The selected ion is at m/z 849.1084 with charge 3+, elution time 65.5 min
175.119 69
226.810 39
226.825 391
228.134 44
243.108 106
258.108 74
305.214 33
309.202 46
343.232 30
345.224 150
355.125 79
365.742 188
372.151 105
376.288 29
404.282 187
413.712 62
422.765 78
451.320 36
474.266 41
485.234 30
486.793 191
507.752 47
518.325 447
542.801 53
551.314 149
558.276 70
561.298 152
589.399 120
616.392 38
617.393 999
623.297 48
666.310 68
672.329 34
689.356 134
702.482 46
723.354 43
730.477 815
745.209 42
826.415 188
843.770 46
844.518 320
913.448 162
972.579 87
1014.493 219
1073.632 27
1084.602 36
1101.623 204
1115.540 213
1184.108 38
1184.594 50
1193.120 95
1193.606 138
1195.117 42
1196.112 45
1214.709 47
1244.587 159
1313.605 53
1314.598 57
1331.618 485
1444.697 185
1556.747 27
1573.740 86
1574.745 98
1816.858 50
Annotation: 617.393 is b3, 730.477 is b4, 1331.618 is y12, 518.325 is b2, 844.518 is b5, 1014.493 is y9, 1115.540 is y10, 1101.623 is b7, 826.415 is y7, 404.282 is b1, 1444.697 is y13, 913.448 is y8, 1244.587 is y11, 561.298 is y5, 345.224 is y3, 689.356 is y6, 589.399 is a3, 243.108 is int(NQ), 372.151 is int(NQE), 1574.745 is y14 isotope, 972.579 is b6, 1573.740 is y14, 258.108 is int(QE), 558.276 is y10²⁺, 175.119 is y1, 666.310 is y12²⁺, 413.712 is y7²⁺, 1314.598 is y12-NH3, 1313.605 is y12-H2O, 507.752 is y9²⁺, 1214.709 is b8, 702.482 is a4, 228.134 is int(LN), 474.266 is y4, 1084.602 is b7-NH3, 672.329 is y6-NH3, 305.214 is whole tag, 485.234 is int(LNQE), 376.288 is a1, 1073.632 is a7
Top candidate: (tmtpro)-VNVLNQEISETTSHQSEGIR (confident)
Mods: a TMTpro tag on the N-terminus | Monoisotopic mass: 2544.3104 Da | Precursor error: -2.8 ppm | Explained intensity: 77% | Protein: Methyl-accepting chemotaxis protein (Bd3092, Q6MIQ9)

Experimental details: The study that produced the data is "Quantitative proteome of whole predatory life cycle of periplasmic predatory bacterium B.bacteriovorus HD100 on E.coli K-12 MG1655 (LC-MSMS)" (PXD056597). This sample is of Bdellovibrio bacteriovorus HD100 origin. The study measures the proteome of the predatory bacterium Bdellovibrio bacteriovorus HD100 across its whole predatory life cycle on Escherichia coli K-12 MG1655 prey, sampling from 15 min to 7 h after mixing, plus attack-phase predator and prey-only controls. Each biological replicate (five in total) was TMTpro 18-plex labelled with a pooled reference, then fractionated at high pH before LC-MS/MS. Conditions of this sample: strain: HD100 and K-12 MG1655; material: cell pellet; genotype: wild type; medium: Ca/HEPES buffer. Protein digestion was performed with trypsin. Analysis was carried out on Orbitrap Fusion Lumos.